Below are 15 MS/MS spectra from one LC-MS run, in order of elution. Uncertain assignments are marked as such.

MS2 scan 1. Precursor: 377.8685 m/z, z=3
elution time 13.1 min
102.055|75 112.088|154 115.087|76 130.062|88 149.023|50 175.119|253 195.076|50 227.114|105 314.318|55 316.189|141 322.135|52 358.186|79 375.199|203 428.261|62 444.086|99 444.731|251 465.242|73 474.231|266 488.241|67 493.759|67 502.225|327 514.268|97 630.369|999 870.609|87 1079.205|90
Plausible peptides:
1. SREEVRAER - 0.85
Assigned peaks: immonium E (102.055); immonium R-NH3 (112.088); y1 (175.119); b2-NH3 (227.114); y3 (375.199); y7^2 (444.731); a4 (474.231); b4 (502.225); y5 (630.369)

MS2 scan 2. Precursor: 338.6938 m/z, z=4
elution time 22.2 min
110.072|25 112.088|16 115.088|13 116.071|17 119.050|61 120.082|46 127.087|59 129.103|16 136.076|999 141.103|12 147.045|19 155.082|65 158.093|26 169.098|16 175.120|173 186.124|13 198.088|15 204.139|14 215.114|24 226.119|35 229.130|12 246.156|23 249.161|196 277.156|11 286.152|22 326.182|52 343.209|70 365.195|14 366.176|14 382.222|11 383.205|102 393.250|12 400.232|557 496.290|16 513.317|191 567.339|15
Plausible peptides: unidentified

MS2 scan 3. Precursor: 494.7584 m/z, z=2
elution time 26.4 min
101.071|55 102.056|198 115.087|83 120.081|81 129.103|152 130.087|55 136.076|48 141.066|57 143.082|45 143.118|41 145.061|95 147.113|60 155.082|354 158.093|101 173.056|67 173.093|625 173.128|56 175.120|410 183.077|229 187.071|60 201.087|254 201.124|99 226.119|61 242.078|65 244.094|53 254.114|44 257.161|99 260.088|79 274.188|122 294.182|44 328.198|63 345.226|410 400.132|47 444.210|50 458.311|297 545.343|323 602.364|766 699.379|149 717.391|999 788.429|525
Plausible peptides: no peptide assigned

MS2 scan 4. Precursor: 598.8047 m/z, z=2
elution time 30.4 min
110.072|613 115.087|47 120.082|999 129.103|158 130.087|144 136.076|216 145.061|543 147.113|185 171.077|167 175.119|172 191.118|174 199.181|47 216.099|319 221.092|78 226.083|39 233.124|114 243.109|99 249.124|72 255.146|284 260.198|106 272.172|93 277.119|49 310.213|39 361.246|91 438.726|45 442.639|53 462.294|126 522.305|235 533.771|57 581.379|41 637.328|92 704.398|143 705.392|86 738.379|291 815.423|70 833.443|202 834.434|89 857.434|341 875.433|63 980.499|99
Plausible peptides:
1. SGAFENQTTLK with an M+1 precursor - 0.90
Assigned peaks: immonium F (120.082); y1-H2O (129.103); y1-NH3 (130.087); b2 (145.061); y1 (147.113); b3 (216.099); internal NQ (243.109); internal FE-CO (249.124); y2 (260.198); internal FE (277.119); y3 (361.246); y4 (462.294); y6 (704.398); y7-H2O (815.423); y7 (833.443)

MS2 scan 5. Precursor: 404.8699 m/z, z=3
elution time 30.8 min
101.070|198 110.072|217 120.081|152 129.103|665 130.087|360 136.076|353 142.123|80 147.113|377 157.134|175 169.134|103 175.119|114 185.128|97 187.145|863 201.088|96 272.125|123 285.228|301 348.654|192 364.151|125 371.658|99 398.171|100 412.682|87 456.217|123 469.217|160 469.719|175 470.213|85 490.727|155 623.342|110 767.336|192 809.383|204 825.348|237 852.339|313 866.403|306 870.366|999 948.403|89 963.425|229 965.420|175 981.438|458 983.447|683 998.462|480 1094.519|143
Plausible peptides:
1. TKEC(+57.02)AYLAEK - 0.75
Assigned peaks: y1-H2O (129.103); y1-NH3 (130.087); immonium Y (136.076); y1 (147.113); b8^2 (469.217); b8^2 13C (469.719); y5 (623.342); b7 (866.403); y8 (983.447); y9-NH3 (1094.519)

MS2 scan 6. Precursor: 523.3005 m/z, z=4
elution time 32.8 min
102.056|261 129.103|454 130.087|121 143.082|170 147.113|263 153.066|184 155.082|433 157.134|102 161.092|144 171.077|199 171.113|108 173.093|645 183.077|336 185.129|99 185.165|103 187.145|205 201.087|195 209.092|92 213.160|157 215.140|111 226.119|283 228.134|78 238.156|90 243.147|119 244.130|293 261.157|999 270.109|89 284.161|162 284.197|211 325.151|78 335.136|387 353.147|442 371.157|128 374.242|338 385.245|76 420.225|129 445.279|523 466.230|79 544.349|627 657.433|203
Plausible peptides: unknown

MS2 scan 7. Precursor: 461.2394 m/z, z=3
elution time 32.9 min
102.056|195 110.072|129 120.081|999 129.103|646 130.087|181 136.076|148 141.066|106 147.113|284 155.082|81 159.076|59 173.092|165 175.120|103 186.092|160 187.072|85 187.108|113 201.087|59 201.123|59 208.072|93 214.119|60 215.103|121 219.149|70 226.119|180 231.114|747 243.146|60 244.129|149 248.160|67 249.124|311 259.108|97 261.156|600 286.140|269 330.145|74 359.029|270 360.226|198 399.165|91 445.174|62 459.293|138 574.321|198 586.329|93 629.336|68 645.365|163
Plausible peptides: unknown

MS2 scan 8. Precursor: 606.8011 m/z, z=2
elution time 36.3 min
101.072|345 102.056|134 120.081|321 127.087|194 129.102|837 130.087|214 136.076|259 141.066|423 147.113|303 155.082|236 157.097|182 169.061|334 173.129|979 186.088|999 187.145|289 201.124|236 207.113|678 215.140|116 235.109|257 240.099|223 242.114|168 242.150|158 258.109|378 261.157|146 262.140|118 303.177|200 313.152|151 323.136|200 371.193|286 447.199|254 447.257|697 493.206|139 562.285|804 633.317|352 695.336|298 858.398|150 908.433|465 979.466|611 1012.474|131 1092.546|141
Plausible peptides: unknown

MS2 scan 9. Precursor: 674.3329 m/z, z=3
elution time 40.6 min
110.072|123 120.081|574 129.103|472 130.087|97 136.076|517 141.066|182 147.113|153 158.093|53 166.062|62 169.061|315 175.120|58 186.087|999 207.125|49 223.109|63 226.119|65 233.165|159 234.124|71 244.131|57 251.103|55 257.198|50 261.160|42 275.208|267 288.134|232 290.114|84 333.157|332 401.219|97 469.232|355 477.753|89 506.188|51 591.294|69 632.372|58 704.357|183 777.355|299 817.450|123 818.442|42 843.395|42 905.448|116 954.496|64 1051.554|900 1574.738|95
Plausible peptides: no confident match
Several fragments fit a peptide of similar m/z: ANFLGSYTDPHINEADKK (3+, m/z 674.00): y1 (147.113); b2 (186.087); y2 (275.208); b3 (333.157); y6 (704.357); y8 (954.496); y9 (1051.554); y14 (1574.738)

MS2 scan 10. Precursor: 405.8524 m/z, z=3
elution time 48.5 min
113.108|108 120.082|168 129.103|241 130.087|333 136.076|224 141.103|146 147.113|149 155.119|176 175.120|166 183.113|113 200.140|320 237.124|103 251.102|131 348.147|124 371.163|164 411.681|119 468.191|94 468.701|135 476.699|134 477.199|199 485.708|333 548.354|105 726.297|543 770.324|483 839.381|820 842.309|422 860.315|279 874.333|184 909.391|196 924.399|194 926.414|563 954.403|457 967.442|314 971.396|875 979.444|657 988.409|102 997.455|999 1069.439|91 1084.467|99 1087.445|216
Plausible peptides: no reliable match

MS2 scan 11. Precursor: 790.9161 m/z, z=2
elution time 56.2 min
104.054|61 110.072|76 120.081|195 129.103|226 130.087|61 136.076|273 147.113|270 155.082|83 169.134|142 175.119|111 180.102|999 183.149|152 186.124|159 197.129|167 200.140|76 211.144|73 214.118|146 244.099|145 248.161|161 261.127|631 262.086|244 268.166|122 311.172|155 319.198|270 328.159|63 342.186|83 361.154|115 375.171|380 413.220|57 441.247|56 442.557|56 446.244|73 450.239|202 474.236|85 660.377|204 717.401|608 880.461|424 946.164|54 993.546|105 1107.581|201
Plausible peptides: no confident match

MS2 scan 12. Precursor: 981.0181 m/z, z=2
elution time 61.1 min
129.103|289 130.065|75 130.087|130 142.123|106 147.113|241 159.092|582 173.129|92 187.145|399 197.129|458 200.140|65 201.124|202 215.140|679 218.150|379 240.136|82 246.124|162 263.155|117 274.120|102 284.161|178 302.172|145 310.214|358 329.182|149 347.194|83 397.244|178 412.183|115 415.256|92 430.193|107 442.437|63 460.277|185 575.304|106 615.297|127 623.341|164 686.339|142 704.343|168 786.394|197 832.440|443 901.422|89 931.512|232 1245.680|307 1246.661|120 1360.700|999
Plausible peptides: none found

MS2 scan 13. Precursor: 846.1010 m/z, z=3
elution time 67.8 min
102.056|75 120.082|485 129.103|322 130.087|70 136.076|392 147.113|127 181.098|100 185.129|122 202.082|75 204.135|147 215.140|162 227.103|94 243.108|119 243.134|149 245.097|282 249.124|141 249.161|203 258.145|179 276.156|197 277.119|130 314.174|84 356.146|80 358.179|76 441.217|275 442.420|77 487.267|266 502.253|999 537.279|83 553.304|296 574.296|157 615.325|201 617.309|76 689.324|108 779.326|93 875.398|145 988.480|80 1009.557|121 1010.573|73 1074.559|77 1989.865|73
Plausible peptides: no peptide assigned

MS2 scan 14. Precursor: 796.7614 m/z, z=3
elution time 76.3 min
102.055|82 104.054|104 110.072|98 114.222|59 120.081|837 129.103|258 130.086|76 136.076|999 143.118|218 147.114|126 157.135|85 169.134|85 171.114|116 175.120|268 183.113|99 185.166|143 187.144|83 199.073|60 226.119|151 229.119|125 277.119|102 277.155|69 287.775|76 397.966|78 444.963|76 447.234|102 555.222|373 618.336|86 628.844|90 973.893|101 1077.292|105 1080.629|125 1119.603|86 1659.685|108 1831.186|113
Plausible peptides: no confident match

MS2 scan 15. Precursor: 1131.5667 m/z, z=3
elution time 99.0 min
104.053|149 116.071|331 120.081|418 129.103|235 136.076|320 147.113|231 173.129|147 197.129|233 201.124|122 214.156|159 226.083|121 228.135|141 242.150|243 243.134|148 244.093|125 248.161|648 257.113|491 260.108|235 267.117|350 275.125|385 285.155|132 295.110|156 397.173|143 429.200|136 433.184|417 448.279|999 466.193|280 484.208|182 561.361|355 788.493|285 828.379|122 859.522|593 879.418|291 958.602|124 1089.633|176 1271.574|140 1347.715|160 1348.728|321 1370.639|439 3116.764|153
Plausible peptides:
1. QLNGSIENQATNVAESSSSIEQM(+15.99)VANILSITK - 0.90
Assigned peaks: immonium M (104.053); y2-NH3^2 (116.071); y1-H2O (129.103); y1 (147.113); a2 (214.156); b2 (242.150); y2 (248.161); internal LNG (285.155); y4 (448.279); y5 (561.361); y7 (788.493); y8 (859.522); y9 (958.602)

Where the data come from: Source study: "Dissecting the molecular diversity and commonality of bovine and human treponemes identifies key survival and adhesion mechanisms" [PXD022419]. Protease for the digest: trypsin. The experiment used Q Exactive as its mass spectrometer.